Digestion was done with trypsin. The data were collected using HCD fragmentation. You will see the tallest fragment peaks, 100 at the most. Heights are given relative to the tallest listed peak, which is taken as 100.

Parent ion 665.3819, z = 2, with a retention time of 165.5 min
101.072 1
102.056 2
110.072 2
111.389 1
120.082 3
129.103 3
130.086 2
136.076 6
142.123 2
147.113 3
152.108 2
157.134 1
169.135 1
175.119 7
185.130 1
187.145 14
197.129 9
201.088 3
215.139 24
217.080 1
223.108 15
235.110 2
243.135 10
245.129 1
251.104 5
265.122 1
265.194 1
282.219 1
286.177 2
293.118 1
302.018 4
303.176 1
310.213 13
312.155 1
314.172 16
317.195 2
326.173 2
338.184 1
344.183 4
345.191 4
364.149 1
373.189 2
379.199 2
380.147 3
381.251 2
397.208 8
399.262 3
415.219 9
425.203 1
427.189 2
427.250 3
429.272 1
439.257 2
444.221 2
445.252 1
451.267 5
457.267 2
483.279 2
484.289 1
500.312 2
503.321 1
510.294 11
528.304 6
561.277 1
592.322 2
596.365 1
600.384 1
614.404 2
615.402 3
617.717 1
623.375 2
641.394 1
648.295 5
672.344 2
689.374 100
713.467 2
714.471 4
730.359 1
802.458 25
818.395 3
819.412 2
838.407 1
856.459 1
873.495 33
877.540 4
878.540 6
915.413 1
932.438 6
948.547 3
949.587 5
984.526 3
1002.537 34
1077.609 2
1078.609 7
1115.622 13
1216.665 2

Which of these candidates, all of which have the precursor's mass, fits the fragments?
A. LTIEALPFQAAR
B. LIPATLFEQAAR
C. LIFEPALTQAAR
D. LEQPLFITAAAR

A

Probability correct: 99%
Fragment ions: 689.374 -> y6, 1002.537 -> y9, 873.495 -> y8, 802.458 -> y7, 215.139 -> b2, 314.172 -> internal IEA, 187.145 -> a2, 1115.622 -> y10, 310.213 -> b3-H2O, 510.294 -> b5-H2O, 243.135 -> internal IE, 197.129 -> b2-H2O, 415.219 -> internal TIEA, 175.119 -> y1, 528.304 -> b5, 345.191 -> y6++, 344.183 -> internal TIE, 201.088 -> internal EA, 984.526 -> y9-H2O, 120.082 -> imm. F, 592.322 -> y5, 500.312 -> a5, 326.173 -> internal TIE-H2O, 457.267 -> b4, 672.344 -> y6-NH3, 1216.665 -> y11, 623.375 -> b6-H2O, 439.257 -> b4-H2O, 317.195 -> y3, 444.221 -> internal PFQA, 373.189 -> internal PFQ, 102.056 -> imm. E, 245.129 -> internal PF, 641.394 -> b6, 429.272 -> a4, 185.130 -> internal AL, 445.252 -> y4, 101.072 -> imm. Q, 157.134 -> internal AL-CO